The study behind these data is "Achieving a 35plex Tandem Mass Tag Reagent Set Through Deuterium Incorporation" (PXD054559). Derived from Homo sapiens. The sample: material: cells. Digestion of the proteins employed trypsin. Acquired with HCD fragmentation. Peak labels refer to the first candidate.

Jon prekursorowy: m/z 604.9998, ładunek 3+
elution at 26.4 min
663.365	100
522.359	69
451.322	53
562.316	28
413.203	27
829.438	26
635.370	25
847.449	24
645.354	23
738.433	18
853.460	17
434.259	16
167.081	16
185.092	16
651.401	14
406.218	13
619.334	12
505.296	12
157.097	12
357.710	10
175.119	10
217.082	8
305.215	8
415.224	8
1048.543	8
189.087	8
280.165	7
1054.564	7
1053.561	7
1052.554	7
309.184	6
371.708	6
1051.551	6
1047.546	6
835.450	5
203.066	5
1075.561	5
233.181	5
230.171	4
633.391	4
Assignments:
mz,ion
451.322,y1 +K(+304.21)
522.359,y2 +A
651.401,y3 +E
738.433,y4 +S
853.460,y5 +D
434.259,b1 +(+304.21)-E
505.296,b2 +A
562.316,b3 +G
663.365,b4 +T
847.449,b6 +PS
1075.561,b8 +LD
633.391,y3-H2O
835.450,y5-H2O
645.354,b4-H2O
829.438,b6-H2O
635.370,a4
157.097,internal PS-CO
167.081,internal PS-H2O
185.092,internal PS
189.087,internal SE-CO
203.066,internal DS
217.082,internal SE
413.203,internal PSLD
305.215,intact tag
Peptide matches:
1. (+304.21)-EAGTPSLDSEAK(+304.21) 99%
Molecular formula: C65[13C]14H131N15[15N]4O28
Precursor mass error: +0.8 ppm
Cleavages seen: 10 of 11
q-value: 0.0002
From protein: B-cell CLL/lymphoma 9-like protein (BCL9L, Q86UU0)
Position in protein: 126-137
Measured neutral mass: 1811.978 Da
Residues whose order the peaks leave open: P5-S6